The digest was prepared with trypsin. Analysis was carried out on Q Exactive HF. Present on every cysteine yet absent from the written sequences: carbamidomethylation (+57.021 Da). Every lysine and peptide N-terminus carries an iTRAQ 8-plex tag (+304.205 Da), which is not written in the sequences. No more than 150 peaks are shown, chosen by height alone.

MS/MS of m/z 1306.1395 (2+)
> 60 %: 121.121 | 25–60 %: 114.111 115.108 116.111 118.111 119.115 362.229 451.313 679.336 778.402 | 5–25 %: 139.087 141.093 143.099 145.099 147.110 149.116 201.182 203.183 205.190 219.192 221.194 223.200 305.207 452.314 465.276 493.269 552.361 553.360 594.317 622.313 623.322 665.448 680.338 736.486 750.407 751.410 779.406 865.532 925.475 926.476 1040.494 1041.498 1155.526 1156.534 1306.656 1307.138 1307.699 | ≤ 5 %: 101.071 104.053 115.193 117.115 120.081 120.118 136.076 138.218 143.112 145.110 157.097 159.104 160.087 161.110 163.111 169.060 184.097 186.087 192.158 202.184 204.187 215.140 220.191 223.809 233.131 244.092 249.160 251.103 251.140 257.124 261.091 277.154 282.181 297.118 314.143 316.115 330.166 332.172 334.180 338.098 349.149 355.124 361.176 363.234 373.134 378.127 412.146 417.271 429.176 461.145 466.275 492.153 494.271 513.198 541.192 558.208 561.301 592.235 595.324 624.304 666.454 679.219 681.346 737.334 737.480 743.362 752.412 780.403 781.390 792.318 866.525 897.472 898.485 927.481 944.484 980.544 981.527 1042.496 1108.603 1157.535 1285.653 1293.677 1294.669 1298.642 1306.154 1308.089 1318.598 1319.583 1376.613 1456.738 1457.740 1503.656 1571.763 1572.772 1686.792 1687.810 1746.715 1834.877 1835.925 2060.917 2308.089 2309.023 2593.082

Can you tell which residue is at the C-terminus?
The residue is lysine (K).

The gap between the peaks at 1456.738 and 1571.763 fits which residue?
The spacing of 115.025 matches aspartate (D), whose residue mass is 115.027.

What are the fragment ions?
101.071 immonium Q, 104.053 immonium M, 114.111 reporter ion, 115.108 reporter ion, 116.111 reporter ion, 117.115 reporter ion, 118.111 reporter ion, 119.115 reporter ion, 120.118 reporter ion, 121.121 reporter ion, 136.076 immonium Y, 157.097 int GV, 186.087 int GQ, 244.092 int QD, 257.124 int QQ, 305.207 cleaved tag, 314.143 int GQQ, 349.149 int YGQ, 355.124 int QDE-H2O, 362.229 b1, 363.234 b1 isotope, 373.134 int QDE, 378.127 int FN(deam)D, 451.313 y1, 452.314 y1 isotope, 465.276 a2, 466.275 a2 isotope, 493.269 b2, 494.271 b2 isotope, 541.192 int FN(deam)DY, 552.361 y2, 553.360 y2 isotope, 594.317 a3, 595.324 a3 isotope, 622.313 b3, 623.322 b3 isotope, 665.448 y3, 666.454 y3 isotope, 679.336 b4, 680.338 b4 isotope, 681.346 b4 2nd isotope, 736.486 y4, 750.407 a5, 751.410 a5 isotope, 752.412 a5 2nd isotope, 778.402 b5, 779.406 b5 isotope, 780.403 b5 2nd isotope, 865.532 y5, 897.472 a6, 925.475 b6, 926.476 b6 isotope, 927.481 b6 2nd isotope, 980.544 y6, 1040.494 b7, 1041.498 b7 isotope, 1042.496 b7 2nd isotope, 1108.603 y7, 1155.526 b8, 1156.534 b8 isotope, 1157.535 b8 2nd isotope, 1293.677 y9, 1294.669 y9 isotope, 1318.598 b9, 1456.738 y10, 1457.740 y10 isotope, 1503.656 b11, 1571.763 y11, 1572.772 y11 isotope, 1686.792 y12, 1746.715 b13

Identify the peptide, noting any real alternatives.
GMEGVFN(deam)DYGQQDEALTK
Match confidence: near certain, 99%

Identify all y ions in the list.
y1, y2, y3, y4, y5, y6, y7, y9, y10, y11 and y12.

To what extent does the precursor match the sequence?
A theoretical m/z of 1306.1439 puts the error at -3.4 ppm.